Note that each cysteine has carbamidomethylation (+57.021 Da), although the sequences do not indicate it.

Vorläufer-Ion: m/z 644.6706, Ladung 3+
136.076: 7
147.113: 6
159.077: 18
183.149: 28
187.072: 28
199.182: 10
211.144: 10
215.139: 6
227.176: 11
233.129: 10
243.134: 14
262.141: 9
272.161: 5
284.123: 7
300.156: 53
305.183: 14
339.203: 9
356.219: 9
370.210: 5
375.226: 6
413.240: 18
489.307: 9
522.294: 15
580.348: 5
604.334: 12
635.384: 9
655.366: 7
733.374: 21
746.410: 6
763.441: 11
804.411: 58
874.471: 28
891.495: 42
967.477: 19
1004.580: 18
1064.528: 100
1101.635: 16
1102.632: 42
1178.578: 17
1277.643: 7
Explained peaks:
* 147.113 = y1
* 305.183 = y3
* 489.307 = y5
* 604.334 = y6
* 733.374 = y7
* 804.411 = y8
* 967.477 = y9
* 1064.528 = y10
* 1178.578 = y11
* 1277.643 = y12
* 187.072 = b2
* 300.156 = b3
* 413.240 = b4
* 655.366 = b6
* 159.077 = a2
* 272.161 = a3
* 199.182 = int(LL-28)
* 215.139 = int(IT)
* 227.176 = int(LL)
* 243.134 = int(IE)
* 356.219 = int(LIE)
* 136.076 = imm Y
Leading candidate: DALLIEVNPYAEDAITGK (confidence 50%) or DALLIEVNPYAEDALTGK (confidence 50%)
Neutral mass: 1930.990 Da

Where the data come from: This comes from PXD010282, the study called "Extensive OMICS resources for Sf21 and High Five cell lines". Organisms in this study: Spodoptera frugiperda and Trichoplusia ni. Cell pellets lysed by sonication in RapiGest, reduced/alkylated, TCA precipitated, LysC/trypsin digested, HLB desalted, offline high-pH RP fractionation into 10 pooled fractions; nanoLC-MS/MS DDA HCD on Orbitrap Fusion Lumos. Sample details: strain: High Five; material: cells; extract: tryptic peptides, high pH reversed-phase prefractionated; method: MaxQuant Andromeda peak list, HCD FTMS. Digestion protease: trypsin. The peak lists were processed by MaxQuant, which moves fragments of known charge to their 1+ m/z.